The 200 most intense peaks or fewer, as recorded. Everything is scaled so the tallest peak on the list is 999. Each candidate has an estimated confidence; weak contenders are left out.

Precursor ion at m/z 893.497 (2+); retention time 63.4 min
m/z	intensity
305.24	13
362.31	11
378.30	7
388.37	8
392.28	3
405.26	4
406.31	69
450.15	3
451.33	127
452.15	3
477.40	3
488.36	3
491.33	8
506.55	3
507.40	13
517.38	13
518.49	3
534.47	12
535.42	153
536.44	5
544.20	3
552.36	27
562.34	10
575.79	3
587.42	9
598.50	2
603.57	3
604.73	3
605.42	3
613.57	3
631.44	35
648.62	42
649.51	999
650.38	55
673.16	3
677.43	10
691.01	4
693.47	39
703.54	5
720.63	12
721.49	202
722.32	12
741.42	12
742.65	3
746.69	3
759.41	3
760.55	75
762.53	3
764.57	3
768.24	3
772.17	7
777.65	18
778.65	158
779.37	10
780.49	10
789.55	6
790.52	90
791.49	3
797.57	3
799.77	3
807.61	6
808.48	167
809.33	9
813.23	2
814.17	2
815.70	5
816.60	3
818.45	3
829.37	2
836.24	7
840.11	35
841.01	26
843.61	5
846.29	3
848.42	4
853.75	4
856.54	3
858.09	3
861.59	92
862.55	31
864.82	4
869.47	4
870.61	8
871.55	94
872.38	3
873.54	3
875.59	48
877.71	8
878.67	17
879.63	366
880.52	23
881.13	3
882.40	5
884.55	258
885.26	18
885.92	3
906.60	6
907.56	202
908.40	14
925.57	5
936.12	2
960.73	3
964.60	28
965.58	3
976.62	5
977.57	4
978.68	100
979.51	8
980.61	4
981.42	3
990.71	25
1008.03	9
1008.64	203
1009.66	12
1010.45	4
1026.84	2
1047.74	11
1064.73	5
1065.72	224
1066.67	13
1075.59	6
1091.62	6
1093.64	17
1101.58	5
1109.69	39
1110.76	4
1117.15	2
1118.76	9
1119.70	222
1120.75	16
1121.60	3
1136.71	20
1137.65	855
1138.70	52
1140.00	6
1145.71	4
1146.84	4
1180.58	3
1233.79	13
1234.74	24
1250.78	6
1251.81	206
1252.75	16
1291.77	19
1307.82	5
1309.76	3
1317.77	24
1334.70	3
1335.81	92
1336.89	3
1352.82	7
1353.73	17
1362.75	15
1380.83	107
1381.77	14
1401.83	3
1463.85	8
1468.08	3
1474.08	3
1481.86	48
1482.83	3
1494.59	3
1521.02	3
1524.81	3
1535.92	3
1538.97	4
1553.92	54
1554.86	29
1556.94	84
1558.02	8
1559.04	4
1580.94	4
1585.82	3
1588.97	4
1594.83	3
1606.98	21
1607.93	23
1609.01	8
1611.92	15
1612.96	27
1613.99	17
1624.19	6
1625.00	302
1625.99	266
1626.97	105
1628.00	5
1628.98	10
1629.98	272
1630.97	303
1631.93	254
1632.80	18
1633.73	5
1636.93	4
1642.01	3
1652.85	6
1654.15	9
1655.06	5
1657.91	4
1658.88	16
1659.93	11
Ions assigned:
451.33	y1+
552.36	y2+
649.51	y3+
778.65	y4+
879.63	y5+
978.68	y6+
1065.72	y7+
1251.81	y8+
1380.83	y9+
406.31	b1+
535.42	b2+
721.49	b3+
808.48	b4+
907.56	b5+
1008.64	b6+
1137.65	b7+
1335.81	b9+
631.44	y3-H2O+
760.55	y4-H2O+
861.59	y5-H2O+
790.52	b4-H2O+
990.71	b6-H2O+
1119.70	b7-H2O+
1317.77	b9-H2O+
693.47	a3+
1109.69	a7+
884.55	precursor-H2O++
452.15	y1+ isotope
536.44	b2+ isotope
650.38	y3+ isotope
722.32	b3+ isotope
791.49	b4-H2O+ isotope
809.33	b4+ isotope
880.52	y5+ isotope
908.40	b5+ isotope
979.51	y6+ isotope
1009.66	b6+ isotope
1066.67	y7+ isotope
1120.75	b7-H2O+ isotope
1138.70	b7+ isotope
1252.75	y8+ isotope
1336.89	b9+ isotope
1381.77	y9+ isotope
Peptide call: (tmtpro)-TEWSVTEPTK(tmtpro) [0.99]
Elemental formula: C68[13C]14H130N14[15N]4O25; Bonds covered: 9 of 9; Protein match: DUF4097 domain-containing protein (DEJ46_12710, A0A5P2AUH1); Residues: 2-11; Organism: Streptomyces venezuelae; Stretches of unproven order: none

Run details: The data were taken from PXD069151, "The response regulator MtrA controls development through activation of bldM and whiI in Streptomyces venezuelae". Material from Streptomyces venezuelae was analysed. enzyme=trypsin. Data were collected with CID fragmentation on Orbitrap Eclipse. Fragment m/z values are accurate only to about 0.5.